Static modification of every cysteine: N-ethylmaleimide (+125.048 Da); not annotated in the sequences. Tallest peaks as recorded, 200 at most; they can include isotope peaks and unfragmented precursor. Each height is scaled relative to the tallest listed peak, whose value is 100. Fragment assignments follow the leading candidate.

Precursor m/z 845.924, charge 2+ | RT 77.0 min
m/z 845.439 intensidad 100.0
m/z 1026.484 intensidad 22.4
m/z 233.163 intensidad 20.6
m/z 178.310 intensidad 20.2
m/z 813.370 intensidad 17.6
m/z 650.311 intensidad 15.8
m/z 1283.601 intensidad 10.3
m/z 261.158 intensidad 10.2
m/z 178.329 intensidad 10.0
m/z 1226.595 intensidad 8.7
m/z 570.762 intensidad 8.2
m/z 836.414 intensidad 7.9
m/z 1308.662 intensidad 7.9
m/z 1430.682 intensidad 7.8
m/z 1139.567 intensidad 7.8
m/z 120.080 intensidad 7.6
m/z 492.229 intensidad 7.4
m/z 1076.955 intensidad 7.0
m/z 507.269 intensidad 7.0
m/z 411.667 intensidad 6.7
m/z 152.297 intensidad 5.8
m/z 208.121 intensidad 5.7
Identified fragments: 120.080 (imm F); 233.163 (a2); 261.158 (b2); 650.311 (y7); 813.370 (y8); 1026.484 (y10); 1139.567 (y11); 1226.595 (y12); 1283.601 (y13); 1430.682 (y14)
Proposed peptides:
  FLFGSLNVYGTSGNSK (0.90)
Calculated mass: 1689.8362 Da; Cleavages seen: 7 of 15

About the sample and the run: Species listed for the study: Yarrowia lipolytica and Rhodotorula toruloides. Experimental condition: strain: IFO0880; material: cells; method: label-free data-dependent acquisition, Orbitrap Fusion Lumos. The enzyme used for digestion was trypsin. Fragmentation was done with HCD.